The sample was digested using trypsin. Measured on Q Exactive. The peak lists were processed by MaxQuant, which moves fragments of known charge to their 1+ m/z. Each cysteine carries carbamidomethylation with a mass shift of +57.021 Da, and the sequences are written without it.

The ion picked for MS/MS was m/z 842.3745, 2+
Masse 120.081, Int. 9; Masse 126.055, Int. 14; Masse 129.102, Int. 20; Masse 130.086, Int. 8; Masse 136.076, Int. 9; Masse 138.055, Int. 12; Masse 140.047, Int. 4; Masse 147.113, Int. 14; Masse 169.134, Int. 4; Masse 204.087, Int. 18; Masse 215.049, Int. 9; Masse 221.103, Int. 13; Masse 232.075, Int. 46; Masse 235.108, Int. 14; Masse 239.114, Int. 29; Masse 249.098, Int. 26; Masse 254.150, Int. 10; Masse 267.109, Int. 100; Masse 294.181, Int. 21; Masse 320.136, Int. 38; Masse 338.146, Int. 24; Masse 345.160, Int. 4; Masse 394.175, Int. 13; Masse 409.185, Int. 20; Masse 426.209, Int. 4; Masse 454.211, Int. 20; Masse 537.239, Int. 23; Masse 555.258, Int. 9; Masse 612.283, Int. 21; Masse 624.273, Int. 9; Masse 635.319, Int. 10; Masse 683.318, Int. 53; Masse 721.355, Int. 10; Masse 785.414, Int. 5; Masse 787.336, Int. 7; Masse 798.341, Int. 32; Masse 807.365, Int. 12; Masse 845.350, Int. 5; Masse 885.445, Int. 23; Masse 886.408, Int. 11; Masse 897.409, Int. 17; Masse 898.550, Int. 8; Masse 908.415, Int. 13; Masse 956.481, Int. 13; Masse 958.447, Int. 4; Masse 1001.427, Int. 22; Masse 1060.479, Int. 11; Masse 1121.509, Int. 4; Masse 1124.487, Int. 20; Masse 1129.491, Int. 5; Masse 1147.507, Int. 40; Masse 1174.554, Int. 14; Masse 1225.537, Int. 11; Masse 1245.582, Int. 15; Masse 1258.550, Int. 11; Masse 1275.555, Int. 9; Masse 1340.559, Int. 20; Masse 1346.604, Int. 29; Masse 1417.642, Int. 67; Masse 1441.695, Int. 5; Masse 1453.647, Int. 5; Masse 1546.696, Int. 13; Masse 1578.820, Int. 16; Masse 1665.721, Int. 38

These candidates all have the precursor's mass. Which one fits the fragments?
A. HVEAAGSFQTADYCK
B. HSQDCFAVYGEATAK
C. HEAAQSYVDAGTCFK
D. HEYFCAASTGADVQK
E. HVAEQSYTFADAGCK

Option C. Number of matched b and y ions: 3 for A, 2 for B, 24 for C, 4 for D and 3 for E.

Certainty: 0.99
What each peak is:
147.11  y1
294.18  y2
454.21  y3
555.26  y4
612.28  y5
683.32  y6
798.34  y7
897.41  y8
1060.48  y9
1147.51  y10
1275.56  y11
1346.60  y12
1417.64  y13
1546.70  y14
267.11  b2
338.15  b3
409.19  b4
537.24  b5
624.27  b6
787.34  b7
394.18  b7^2+
886.41  b8
1001.43  b9
1129.49  b11
129.10  y1-18
130.09  y1-17
1258.55  y11-17
249.10  b2-18
320.14  b3-18
239.11  a2
120.08  immonium F
136.08  immonium Y